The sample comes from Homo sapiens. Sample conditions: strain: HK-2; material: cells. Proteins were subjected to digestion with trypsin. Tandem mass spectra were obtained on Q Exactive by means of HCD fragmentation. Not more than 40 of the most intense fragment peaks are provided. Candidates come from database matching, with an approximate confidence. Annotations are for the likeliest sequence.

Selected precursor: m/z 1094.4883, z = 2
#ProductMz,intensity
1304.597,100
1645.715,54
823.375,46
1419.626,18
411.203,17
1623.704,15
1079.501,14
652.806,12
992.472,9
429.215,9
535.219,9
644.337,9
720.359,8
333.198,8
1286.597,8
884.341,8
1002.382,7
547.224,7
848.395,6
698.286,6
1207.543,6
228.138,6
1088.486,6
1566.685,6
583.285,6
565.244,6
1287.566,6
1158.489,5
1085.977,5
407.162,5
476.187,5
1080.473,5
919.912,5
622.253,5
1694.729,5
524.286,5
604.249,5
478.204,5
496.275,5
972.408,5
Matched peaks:
333.198	y2
583.285	y4
720.359	y5
848.395	y6
992.472	y8
1079.501	y9
1207.543	y11
1304.597	y12
652.806	y12^2
1419.626	y13
1566.685	y14
1623.704	y15
1694.729	y16
919.912	y18^2
407.162	b4
622.253	b7
884.341	b9
1286.597	y12-H2O
1287.566	y12-NH3
476.187	b5-H2O
547.224	b6-H2O
1085.977	precursor-NH3^2
Peptide call: DAYGSAGFDPGASGSQHSYWK
Reliability: 0.99
Mods: none; Mass error: +14.9 ppm; Cleavages seen: 14 of 20; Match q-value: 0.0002; Protein: DnaJ homolog subfamily A member 3, mitochondrial (DNAJA3, Q96EY1); Protein positions: 155-175; Measured neutral mass: 2186.962 Da; Order taken from the database: D1-Y3, G11-A12, G14-S15, S18-Y19, W20-K21